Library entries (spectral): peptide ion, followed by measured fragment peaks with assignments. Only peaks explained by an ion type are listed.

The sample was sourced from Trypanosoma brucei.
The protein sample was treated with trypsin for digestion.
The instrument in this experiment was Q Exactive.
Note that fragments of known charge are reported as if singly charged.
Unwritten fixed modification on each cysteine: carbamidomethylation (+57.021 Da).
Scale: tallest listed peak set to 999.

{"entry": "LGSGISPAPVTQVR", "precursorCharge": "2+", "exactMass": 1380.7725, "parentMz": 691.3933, "mz_values": [101.072,143.118,169.097,171.113,175.119,185.092,197.129,201.124,256.129,258.146,287.171,297.156,315.167,400.257,402.245,428.253,477.773,487.289,497.272,503.299,515.282,699.417,770.453,867.506,954.538], "intensity_values": [56,45,71,72,133,53,47,49,66,72,98,64,135,188,93,33,33,47,44,42,35,367,54,999,823], "ion": ["imm Q","a2","int. PA","b2","y1","int. SP","int. PV","int. IS","int. SPA","b3","a4","b4-H2O","b4","a5","y3","b5","y9^2","a6","b6-H2O","y4","b6","y6","y7","y8","y9"]}
Assignment confidence: 99%

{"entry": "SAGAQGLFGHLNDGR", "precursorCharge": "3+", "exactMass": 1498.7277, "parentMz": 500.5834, "mz_values": [101.071,110.072,120.081,129.066,131.082,158.092,159.077,175.119,186.087,198.088,200.103,216.098,232.141,257.125,259.140,269.124,287.133,299.171,314.145,330.143,461.211,574.295,598.302,642.824,711.353,768.376,915.443,1028.526,1085.549,1196.584,1213.600,1324.649,1341.667], "intensity_values": [280,120,344,135,999,45,418,112,76,38,67,308,542,77,43,38,57,54,77,36,180,286,76,35,404,699,772,162,603,426,41,39,218], "ion": ["imm Q","imm H","imm F","int. AG","a2","y1-NH3","b2","y1","int. QG","b3-H2O","int. AQ","b3","y2","int. GAQ","a4","b4-H2O","b4","int. QGL","int. GAQG","y3-NH3","y4","y5","y11-H2O^2","y12^2","y6","y7","y8","y9","y10","y11-NH3","y11","y13-NH3","y13"]}
Assignment confidence: 99%

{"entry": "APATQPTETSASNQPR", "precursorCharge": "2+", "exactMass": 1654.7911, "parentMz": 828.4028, "mz_values": [141.102,169.097,230.114,240.134,252.135,270.144,272.172,323.173,341.182,398.206,451.228,469.241,601.305,759.375,860.427,989.453,1090.500,1169.548,1187.566,1297.618,1298.583,1315.607,1487.692,1584.753], "intensity_values": [64,105,33,71,70,28,27,83,62,48,72,138,30,55,87,31,23,24,999,54,30,56,34,56], "ion": ["a2","b2","int. TQ","b3","int. PAT-H2O","int. PAT","y2","b4-H2O","b4","int. PATQ","b5-H2O","b5","y5","y7","y8","y9","y10","y11-H2O","y11","y12-H2O","y12-NH3","y12","y14","y15"]}
Assignment confidence: 99%

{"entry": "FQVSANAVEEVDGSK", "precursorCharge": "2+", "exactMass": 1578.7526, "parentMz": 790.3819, "mz_values": [101.071,102.055,120.081,129.103,130.087,147.113,259.109,276.134,406.195,634.306,933.437,1047.488,1205.555,1304.625], "intensity_values": [95,345,999,542,165,396,172,954,111,109,118,130,510,220], "ion": ["imm Q","imm E","imm F","y1-H2O","y1-NH3","y1","b2-NH3","b2","y4","y6","y9","y10","y12","y13"]}
Assignment confidence: 98%